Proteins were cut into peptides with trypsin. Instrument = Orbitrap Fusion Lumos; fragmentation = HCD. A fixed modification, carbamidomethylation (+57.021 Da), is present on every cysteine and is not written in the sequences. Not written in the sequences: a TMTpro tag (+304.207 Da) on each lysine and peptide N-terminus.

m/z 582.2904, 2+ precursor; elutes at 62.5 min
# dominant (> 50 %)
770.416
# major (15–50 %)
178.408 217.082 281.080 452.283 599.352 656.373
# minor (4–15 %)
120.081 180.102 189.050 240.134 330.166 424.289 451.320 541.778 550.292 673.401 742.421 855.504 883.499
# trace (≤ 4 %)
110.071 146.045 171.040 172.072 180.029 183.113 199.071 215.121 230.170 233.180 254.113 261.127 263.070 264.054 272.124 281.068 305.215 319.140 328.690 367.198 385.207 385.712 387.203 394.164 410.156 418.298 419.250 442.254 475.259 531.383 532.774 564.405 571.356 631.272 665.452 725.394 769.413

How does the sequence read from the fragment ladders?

Precursor neutral mass is 1162.566 Da (m/z 582.2904, charge state 2+).

The b-ion series, read from the N-terminus, with a start of 1.007 (one proton):
b1 452.283: +451.276 = F with the terminal +304.21
b2 599.352: +147.069 = F
b3 656.373: +57.021 = G
b4 770.416: +114.043 = N
b5 883.499: +113.083 = L/I
Remaining mass between the last b ion and MH+ - H2O: 262.06 = a gap that could be D + M(+15.99), or M + M

From these steps alone: FFGNL[262.06]. L stands for leucine or isoleucine, which have the same mass.

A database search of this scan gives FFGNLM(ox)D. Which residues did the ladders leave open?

M(ox)D weighs 262.062, for the gap of 262.06.
Peptide mass: 1162.565 Da (calculated).

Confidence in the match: confident
Interpreted peaks: Imm-F (120.081) | internal-GN (172.072) | y2-CH4SO (217.082) | internal-LM(ox) (261.127) | y2-H2O (263.070) | y2 (281.080) | intact tag (305.215) | internal-FGN (319.140) | y3-CH4SO (330.166) | y3 (394.164) | a1 (424.289) | b1 (452.283) | precursor-CH4SO++ (550.292) | a2 (571.356) | b2 (599.352) | b3 (656.373) | a4 (742.421) | b4 (770.416) | a5 (855.504) | b5 (883.499)